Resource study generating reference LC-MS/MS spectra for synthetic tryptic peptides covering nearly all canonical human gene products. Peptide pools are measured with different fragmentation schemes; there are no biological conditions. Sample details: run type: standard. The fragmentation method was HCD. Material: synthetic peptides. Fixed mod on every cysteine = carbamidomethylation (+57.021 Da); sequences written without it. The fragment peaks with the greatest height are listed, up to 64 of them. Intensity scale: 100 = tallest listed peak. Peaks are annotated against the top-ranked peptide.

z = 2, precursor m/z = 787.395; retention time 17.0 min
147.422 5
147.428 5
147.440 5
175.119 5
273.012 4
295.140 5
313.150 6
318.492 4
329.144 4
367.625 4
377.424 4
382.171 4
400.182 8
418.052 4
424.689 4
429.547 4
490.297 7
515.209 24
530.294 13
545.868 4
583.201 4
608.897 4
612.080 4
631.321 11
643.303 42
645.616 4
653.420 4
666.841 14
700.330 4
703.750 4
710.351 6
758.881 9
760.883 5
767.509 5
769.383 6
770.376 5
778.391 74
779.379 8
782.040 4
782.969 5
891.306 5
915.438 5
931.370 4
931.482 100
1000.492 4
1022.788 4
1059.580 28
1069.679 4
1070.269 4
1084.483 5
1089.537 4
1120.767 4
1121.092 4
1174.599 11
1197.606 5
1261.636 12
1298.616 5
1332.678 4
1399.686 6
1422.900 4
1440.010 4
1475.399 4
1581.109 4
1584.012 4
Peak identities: y1 at 175.119, b4-H2O at 295.140, b4 at 313.150, b5-H2O at 382.171, b5 at 400.182, y4 at 490.297, b6 at 515.209, y9 2+ at 530.294, y11 2+ at 631.321, b7 at 643.303, y12 2+ at 666.841, b14 2+ at 700.330, y13 2+ at 710.351, y14 2+ at 758.881, precursor-H2O 2+ at 778.391, y8 at 931.482, y9 at 1059.580, b11 at 1084.483, y10 at 1174.599, y11 at 1261.636, b13 at 1298.616, y12 at 1332.678, b14 at 1399.686
Leading candidate: GPSASDKPSQETLTR (very high, 99%)
Modified residues: none | Chemical formula: C64H108N20O26 | Theoretical neutral mass: 1572.7744 Da | Share of listed intensity explained: 69% | Measured neutral mass: 1572.775 Da